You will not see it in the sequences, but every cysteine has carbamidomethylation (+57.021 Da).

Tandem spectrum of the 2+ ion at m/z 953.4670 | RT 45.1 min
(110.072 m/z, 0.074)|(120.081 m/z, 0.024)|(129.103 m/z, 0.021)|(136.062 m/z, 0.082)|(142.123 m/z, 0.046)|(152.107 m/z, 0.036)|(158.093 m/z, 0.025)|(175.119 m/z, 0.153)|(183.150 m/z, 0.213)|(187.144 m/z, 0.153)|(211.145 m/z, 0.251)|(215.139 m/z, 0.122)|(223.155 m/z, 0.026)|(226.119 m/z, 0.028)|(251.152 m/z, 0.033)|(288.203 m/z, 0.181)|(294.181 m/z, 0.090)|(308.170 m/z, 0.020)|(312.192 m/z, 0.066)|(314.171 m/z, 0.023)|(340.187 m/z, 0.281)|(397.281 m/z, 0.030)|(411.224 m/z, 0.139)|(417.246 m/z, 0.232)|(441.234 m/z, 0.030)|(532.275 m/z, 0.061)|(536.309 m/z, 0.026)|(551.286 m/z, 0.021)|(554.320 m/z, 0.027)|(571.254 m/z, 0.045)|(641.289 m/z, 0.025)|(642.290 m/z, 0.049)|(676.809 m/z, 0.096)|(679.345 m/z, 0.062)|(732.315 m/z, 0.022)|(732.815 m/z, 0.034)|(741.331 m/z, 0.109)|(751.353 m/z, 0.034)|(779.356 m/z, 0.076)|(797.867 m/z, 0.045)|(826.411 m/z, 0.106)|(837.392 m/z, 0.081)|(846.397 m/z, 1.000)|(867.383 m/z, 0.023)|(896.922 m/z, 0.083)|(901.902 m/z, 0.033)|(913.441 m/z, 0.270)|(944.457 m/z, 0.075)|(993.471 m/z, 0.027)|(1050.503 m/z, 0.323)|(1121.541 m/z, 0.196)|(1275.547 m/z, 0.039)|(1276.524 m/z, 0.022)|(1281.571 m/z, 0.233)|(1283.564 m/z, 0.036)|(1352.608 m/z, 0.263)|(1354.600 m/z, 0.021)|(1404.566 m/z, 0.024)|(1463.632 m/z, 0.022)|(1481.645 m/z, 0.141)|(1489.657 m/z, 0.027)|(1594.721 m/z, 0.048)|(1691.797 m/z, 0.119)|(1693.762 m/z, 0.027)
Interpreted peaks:
175.12 → y1 +R
288.20 → y2 +L
417.25 → y3 +E
532.28 → y4 +D
679.35 → y5 +F
826.41 → y6 +F
913.44 → y7 +S
1050.50 → y8 +H
1121.54 → y9 +A
1281.57 → y10 +C
641.29 → y10^2+
1352.61 → y11 +A
676.81 → y11^2+
1481.65 → y12 +E
741.33 → y12^2+
1594.72 → y13 +L
797.87 → y13^2+
1691.80 → y14 +P
846.40 → y14^2+
896.92 → y15^2+ +T
215.14 → b2 +LT
312.19 → b3 +P
554.32 → b5 +LE
158.09 → y1-NH3
1463.63 → y12-H2O
732.82 → y12-NH3^2+
837.39 → y14-H2O^2+
294.18 → b3-H2O
536.31 → b5-H2O
187.14 → a2
944.46 → parent-H2O^2+
183.15 → internal-PL-CO
211.15 → internal-PL
314.17 → internal-LEA
340.19 → internal-PLE
411.22 → internal-PLEA
441.23 → internal-TPLE
571.25 → internal-PLEAC
642.29 → internal-PLEACA
110.07 → H immonium
120.08 → F immonium
Proposed peptides: {"LTPLEACAHSFFDELR": "near certain"}
PTMs: only the fixed ones | Formula: C85H128N22O26S | Precursor mass error: +5.4 ppm | Intensity explained: 88% | Cleavages seen: 15 of 15 | Source protein: Glycogen synthase kinase-3 beta (GSK3B, P49841) | Location: 329-344 | Protein's organism: Homo sapiens | Stretches of unproven order: none

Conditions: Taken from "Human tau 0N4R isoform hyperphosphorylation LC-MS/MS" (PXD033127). The analysed material came from Homo sapiens. Recorded for this sample: material: recombinant tau 0N4R protein; genotype: wild type tau; treatment: PKA then GSK-3beta phosphorylation. Protease for the digest: trypsin. Acquired on Q Exactive.